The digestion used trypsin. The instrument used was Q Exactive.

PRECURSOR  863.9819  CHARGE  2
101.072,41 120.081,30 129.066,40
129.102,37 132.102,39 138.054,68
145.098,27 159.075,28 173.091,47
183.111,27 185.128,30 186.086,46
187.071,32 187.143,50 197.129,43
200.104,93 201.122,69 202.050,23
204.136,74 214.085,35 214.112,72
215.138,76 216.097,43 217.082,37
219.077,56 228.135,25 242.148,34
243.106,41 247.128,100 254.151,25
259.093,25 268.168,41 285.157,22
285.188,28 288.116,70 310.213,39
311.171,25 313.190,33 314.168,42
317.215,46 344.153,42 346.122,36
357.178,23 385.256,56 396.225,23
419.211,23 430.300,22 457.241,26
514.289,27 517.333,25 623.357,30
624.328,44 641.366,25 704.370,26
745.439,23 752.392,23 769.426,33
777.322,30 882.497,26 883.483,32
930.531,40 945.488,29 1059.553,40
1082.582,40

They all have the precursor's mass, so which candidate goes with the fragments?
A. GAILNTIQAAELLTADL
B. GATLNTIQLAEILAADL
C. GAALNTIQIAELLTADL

C: GAALNTIQIAELLTADL.

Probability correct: 0.98
Explained peaks:
ion	m/z
y2	247.13
b3	200.10
int(TAD)	288.12
b7-17	624.33
int(IAE)	314.17
a2	101.07
b11	1082.58
b2	129.07
y1	132.10
b8	769.43
b4	313.19
b7-18	623.36
y5-18	514.29
b9	882.50
int(NTIQ)	457.24
b7	641.37
y4	419.21
b8-17	752.39